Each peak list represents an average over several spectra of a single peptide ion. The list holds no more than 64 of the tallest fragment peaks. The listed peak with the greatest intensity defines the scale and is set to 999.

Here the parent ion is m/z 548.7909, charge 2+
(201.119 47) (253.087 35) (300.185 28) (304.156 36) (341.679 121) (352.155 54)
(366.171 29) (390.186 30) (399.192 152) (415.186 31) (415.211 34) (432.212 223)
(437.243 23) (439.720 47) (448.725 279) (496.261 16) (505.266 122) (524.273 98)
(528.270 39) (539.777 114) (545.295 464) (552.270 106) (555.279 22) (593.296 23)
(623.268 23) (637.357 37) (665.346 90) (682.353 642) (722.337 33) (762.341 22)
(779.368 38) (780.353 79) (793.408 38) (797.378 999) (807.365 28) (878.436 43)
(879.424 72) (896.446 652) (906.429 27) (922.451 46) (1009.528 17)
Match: SLVDHLQER
Assignment confidence: 99%
Molecular formula: C46H77N15O16
Explained intensity: 96%
Order not fixed by the main ion series: none
Identified fragments: b2 at 201.12, int DH at 253.09, b3 at 300.19, y2 at 304.16, y5^2+ at 341.68, int VDH at 352.16, int DHL at 366.17, y6-H2O^2+ at 390.19, y6^2+ at 399.19, y3-NH3 at 415.19, b4 at 415.21, y3 at 432.21, y7-H2O^2+ at 439.72, y7^2+ at 448.73, y8-H2O^2+ at 496.26, y8^2+ at 505.27, a5 at 524.27, y4-NH3 at 528.27, precursor-H2O^2+ at 539.78, y4 at 545.30, b5 at 552.27, a6 at 637.36, b6 at 665.35, y5 at 682.35, y6-H2O at 779.37, y6-NH3 at 780.35, b7 at 793.41, y6 at 797.38, y7-H2O at 878.44, y7-NH3 at 879.42, y7 at 896.45, b8 at 922.45, y8 at 1009.53

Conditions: The origin of the sample is Zea mays. Peptide fragmentation: CID.